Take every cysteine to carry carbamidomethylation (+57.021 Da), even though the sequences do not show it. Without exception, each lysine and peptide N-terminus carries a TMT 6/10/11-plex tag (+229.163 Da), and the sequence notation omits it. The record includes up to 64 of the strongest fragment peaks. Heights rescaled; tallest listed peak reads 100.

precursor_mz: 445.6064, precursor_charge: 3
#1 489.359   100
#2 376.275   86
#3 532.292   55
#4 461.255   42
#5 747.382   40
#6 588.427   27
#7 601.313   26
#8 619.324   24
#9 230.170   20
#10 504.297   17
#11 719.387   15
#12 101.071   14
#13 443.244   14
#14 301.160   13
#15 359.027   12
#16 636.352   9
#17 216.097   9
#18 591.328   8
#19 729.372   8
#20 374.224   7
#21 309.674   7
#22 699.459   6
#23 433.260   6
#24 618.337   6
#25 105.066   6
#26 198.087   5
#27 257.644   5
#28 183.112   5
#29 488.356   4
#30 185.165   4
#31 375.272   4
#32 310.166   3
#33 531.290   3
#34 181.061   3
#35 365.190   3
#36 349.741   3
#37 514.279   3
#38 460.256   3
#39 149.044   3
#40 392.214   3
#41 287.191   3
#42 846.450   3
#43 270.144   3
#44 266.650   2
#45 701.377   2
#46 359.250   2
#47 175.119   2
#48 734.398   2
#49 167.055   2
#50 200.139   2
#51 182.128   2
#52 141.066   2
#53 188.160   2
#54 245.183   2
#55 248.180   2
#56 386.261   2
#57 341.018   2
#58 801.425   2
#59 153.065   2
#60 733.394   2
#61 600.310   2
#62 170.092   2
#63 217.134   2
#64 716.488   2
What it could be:
* GSSASQVLK [99%]
Chemical formula: C52[13C]8H105N13[15N]2O18 | Error: +0.2 ppm | Matched intensity: 80% | Backbone bonds with an ion: 8 of 8 | Neutral mass: 1333.797 Da | Residues the ladder does not order: none
Fragment annotation: {"101.071": "imm Q", "198.087": "int(SQ-H2O)", "216.097": "int(SQ)", "230.170": "cleaved tag", "245.183": "y2++", "287.191": "b1", "359.250": "y1-NH3", "374.224": "b2", "376.275": "y1", "433.260": "a3", "443.244": "b3-H2O", "461.255": "b3", "489.359": "y2", "504.297": "a4", "514.279": "b4-H2O", "532.292": "b4", "588.427": "y3", "591.328": "a5", "601.313": "b5-H2O", "619.324": "b5", "699.459": "y4-NH3", "716.488": "y4", "719.387": "a6", "729.372": "b6-H2O", "747.382": "b6", "846.450": "b7"}

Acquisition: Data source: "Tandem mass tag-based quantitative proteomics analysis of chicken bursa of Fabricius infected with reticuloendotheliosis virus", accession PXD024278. Sample source (organism): Gallus gallus. The study examines how reticuloendotheliosis virus infection changes the proteome of the chicken bursa of Fabricius over time. Uninfected control chickens were compared with chickens 7, 14, 21 and 28 days after intraperitoneal infection, three chickens per group, using TMT labelling with all groups pooled in each multiplexed set. Digestion of the proteins employed trypsin. These are HCD spectra acquired on Q Exactive Plus.